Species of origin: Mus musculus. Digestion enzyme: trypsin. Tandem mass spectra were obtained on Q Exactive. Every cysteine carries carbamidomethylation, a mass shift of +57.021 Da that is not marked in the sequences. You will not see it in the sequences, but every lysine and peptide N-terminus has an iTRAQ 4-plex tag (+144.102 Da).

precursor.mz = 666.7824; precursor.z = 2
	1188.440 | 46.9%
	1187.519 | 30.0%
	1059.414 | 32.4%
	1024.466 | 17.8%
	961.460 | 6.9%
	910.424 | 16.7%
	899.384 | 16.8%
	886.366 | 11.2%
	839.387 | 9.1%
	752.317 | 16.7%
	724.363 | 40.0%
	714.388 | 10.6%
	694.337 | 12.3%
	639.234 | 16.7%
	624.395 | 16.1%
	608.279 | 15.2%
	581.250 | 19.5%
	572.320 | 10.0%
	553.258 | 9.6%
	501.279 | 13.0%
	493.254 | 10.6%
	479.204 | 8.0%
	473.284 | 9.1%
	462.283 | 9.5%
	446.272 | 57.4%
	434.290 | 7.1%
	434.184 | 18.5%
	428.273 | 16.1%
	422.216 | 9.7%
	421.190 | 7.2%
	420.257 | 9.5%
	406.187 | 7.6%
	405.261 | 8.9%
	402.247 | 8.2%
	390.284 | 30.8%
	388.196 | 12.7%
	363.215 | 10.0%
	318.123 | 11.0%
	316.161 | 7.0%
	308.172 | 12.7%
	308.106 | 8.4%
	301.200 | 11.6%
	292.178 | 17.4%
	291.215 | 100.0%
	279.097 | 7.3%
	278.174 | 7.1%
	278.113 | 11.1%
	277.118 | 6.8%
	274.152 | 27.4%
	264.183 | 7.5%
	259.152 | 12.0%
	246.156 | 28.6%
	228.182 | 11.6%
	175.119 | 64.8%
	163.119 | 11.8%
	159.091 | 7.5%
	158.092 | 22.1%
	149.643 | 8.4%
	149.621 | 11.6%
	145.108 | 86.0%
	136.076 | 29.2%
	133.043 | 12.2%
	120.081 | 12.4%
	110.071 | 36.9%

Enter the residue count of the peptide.
The peptide is 9 residues long.

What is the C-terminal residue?
R = arginine.

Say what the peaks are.
175.119 = y1+, 479.204 = y4+, 639.234 = y5+, 752.317 = y6+, 899.384 = y7+, 1059.414 = y8+, 274.152 = b1+, 434.184 = b2+, 581.250 = b3+, 694.337 = b4+, 158.092 = y1-NH3+, 318.123 = y2-NH3+, 246.156 = a1+, 406.187 = a2+, 553.258 = a3+, 421.190 = int. CFL, 120.081 = F immonium, 133.043 = C(cam) immonium, 145.108 = tag ion

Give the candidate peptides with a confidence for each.
1. ECFLCSGCR | 99%

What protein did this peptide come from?
Four and a half LIM domains protein 5 (Fhl5, Q9WTX7), residues 185 to 193.